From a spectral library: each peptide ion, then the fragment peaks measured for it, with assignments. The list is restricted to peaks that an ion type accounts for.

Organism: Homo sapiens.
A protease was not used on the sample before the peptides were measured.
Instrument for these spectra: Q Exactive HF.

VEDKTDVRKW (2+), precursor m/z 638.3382
102.055 11 immonium E
201.123 22 a2
229.117 7 b2
536.295 5 b9^2+
579.798 21 y9-H2O^2+
588.364 44 y4
588.804 9 y9^2+
703.388 5 y5
804.438 52 y6
932.526 29 y7
1047.553 48 y8
1275.666 100 precursor
Reliability: very high, 99%

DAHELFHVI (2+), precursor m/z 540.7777
86.097 26 immonium L/I
110.072 100 immonium H
120.081 11 immonium F
159.076 4 a2
231.170 9 y2
267.108 4 internal HE
324.130 11 b3
368.228 3 y3
425.696 19 b7^2+
453.172 14 b4
527.260 6 internal HELF
566.256 31 b5
685.332 5 a6
713.325 50 b6
Reliability: very high, 99%